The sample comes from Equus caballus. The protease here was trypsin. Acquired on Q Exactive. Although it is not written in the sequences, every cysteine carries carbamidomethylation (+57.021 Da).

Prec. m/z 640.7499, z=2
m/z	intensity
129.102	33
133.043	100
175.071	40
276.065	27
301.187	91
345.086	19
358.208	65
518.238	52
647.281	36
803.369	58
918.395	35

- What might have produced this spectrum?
  DSCDGVECGPGK - 0.99

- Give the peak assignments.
  133.043 is imm. C(cam); 301.187 is y3; 358.208 is y4; 803.369 is y8; 518.238 is y5; 175.071 is a2; 647.281 is y6; 918.395 is y9; 129.102 is y1-H2O; 276.065 is internal CD; 345.086 is b3-H2O

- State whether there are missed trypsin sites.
  The peptide contains none.

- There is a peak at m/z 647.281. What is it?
  The ion at m/z 647.281 is y6, corresponding to the last 6 residues (ECGPGK), charge 1+.

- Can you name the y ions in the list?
  y3, y4, y5, y6, y8 and y9.

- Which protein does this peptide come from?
  Follistatin-related protein 3 (FSTL3, A0A9L0SDE2), residues 97 to 108.